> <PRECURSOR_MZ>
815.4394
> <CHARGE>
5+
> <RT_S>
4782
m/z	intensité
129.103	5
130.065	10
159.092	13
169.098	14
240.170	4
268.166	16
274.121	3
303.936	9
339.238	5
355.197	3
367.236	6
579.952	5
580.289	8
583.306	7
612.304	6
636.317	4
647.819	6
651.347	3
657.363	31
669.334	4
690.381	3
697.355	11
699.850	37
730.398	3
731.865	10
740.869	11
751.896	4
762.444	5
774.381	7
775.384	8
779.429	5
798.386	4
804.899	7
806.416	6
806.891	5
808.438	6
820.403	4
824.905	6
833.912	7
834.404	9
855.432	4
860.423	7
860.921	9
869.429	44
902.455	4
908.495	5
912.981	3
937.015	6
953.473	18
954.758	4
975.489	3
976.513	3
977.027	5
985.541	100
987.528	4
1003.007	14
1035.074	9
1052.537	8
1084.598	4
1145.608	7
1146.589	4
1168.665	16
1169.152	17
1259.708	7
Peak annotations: 762.444 -> y6; 1259.708 -> y11; 751.896 -> y13^2 +DQ; 808.438 -> y14^2 +I; 908.495 -> y16^2 +SL; 937.015 -> y17^2 +G; 985.541 -> y18^2 +P; 657.363 -> y18^3; 1035.074 -> y19^2 +V; 690.381 -> y19^3; 1084.598 -> y20^2 +V; 1168.665 -> y22^2 +PA; 779.429 -> b7; 612.304 -> b11^2; 647.819 -> b12^2 +A; 697.355 -> b13^2 +V; 740.869 -> b14^2 +S; 833.912 -> b15^2 +W; 869.429 -> b16^2 +A; 579.952 -> b16^3; 953.473 -> b18^2 +PA; 1003.007 -> b19^2 +V; 1052.537 -> b20^2 +V; 129.103 -> y1-H2O; 977.027 -> y18-NH3^2; 731.865 -> b14-H2O^2; 824.905 -> b15-H2O^2; 860.423 -> b16-H2O^2; 860.921 -> b16-NH3^2; 169.098 -> internal AP; 268.166 -> internal PAV; 355.197 -> internal PGSL; 367.236 -> internal PAVV; 583.306 -> internal PGSLID; 159.092 -> imm W; 580.289 -> b16^3 M+1
Ranked matches:
1. KINNAHTIGC[Carbamidomethyl]NAVSWAPAVVPGSLIDQPSGQKPNYIKK (prob. 90%)
Elemental formula: C181H290N52O53S
Error: +7.1 ppm
Share of listed intensity explained: 70%
Bond coverage: 16 of 37
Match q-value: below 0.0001
Source protein: Protein SEC13 homolog (Sec13, Q9D1M0)
Observed mass: 4072.161 Da

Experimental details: The material is from Mus musculus. Sample conditions: genotype: wild type; health: healthy. Digest: trypsin. These are HCD spectra acquired on Q Exactive HF-X.